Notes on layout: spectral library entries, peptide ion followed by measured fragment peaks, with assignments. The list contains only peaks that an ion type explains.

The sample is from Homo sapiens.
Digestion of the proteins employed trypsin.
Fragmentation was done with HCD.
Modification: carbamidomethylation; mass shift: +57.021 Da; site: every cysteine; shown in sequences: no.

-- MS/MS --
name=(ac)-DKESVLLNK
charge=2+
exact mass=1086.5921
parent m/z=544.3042
129.103 | 95 y1-H2O
130.087 | 14 y1-NH3
147.113 | 24 y1
244.130 | 52 y2-NH3
261.156 | 92 y2
269.113 | 20 b2-NH3
286.140 | 72 b2
298.140 | 16 internal ESV-H2O
300.192 | 23 internal SVL
316.153 | 24 internal ESV
374.240 | 59 y3
415.183 | 40 b3
429.235 | 15 internal ESVL
484.208 | 17 b4-H2O
487.325 | 53 y4
586.393 | 20 y5
673.425 | 73 y6
784.459 | 21 y7-H2O
802.467 | 100 y7
ID confidence: 99%

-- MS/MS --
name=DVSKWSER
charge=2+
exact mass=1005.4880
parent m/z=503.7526
175.119 | 60 y1
187.108 | 93 a2
215.103 | 42 b2
216.135 | 51 internal SK
304.162 | 21 y2
391.195 | 17 y3
396.703 | 66 y6^2+
577.272 | 100 y4
705.370 | 22 y5
792.402 | 88 y6
ID confidence: 99%

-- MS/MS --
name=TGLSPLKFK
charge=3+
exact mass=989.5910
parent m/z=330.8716
120.081 | 15 imm F
129.103 | 69 y1-H2O
131.082 | 18 a2
147.113 | 15 y1
159.077 | 26 b2
258.143 | 18 internal GLS
294.181 | 43 y2
316.710 | 64 y5^2+
339.239 | 16 internal PLK
360.227 | 61 y6^2+
405.254 | 15 y3-NH3
422.278 | 31 y3
445.276 | 12 y8^2+
486.306 | 17 internal PLKF
535.359 | 30 y4
632.414 | 100 y5
719.446 | 68 y6
ID confidence: 99%